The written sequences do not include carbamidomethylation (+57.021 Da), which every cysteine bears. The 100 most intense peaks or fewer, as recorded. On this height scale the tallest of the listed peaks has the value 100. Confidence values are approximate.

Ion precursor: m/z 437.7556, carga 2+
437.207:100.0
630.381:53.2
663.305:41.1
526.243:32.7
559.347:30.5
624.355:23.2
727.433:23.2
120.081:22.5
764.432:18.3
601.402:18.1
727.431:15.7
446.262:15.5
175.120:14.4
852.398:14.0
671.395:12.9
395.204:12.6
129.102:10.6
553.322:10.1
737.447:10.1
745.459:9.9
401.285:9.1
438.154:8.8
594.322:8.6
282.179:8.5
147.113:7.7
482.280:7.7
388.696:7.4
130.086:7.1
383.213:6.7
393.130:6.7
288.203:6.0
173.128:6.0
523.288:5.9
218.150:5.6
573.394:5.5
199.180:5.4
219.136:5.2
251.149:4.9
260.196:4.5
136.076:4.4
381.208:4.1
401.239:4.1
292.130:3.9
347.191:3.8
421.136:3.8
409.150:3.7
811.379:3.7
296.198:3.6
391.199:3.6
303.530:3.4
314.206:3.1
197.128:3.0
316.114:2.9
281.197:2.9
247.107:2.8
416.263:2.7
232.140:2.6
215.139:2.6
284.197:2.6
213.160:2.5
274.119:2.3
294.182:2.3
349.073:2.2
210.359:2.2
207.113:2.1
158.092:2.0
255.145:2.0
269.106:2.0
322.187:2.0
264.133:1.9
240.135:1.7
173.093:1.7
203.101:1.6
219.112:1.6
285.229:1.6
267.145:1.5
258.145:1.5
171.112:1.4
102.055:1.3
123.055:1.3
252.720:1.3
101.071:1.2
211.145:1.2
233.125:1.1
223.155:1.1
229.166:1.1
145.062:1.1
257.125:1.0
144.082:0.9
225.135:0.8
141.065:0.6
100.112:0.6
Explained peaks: 147.113 y1 +K, 218.150 y2 +A, 347.191 y3 +E, 446.262 y4 +V, 559.347 y5 +L, 630.381 y6 +A, 727.433 y7 +P, 129.102 y1-H2O, 130.086 y1-NH3, 282.179 internal-PAL, 284.197 internal-ALV, 102.055 E immonium, 120.081 F immonium
Best hit: FPALVEAK
Match probability: 0.99
Other possibilities: none in contention
Calculated monoisotopic mass: 873.4960 Da | Intensity explained: 26% | Protein match: Uncharacterized protein (CHLRE_16g691450v5, A0A2K3CSK3) | Residues: 648-655 | Organism: Chlamydomonas reinhardtii | Residues the ladder does not order: none
Likely interfering peptide: GSFAGDLHMYGR (3+, m/z 437.54): 145.062 b2, 175.120 y1, 232.140 y2, 292.130 b3, 395.204 y3, 526.243 y4, 663.305 y5

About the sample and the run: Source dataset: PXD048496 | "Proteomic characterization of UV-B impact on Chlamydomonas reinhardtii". Derived from Chlamydomonas reinhardtii. Conditions of this sample: material: cells, membrane-enriched pellet; treatment: control (UV-B blocked); time: 16 h; medium: High Salt Medium. The protease used was trypsin. Source instrument: Q Exactive HF.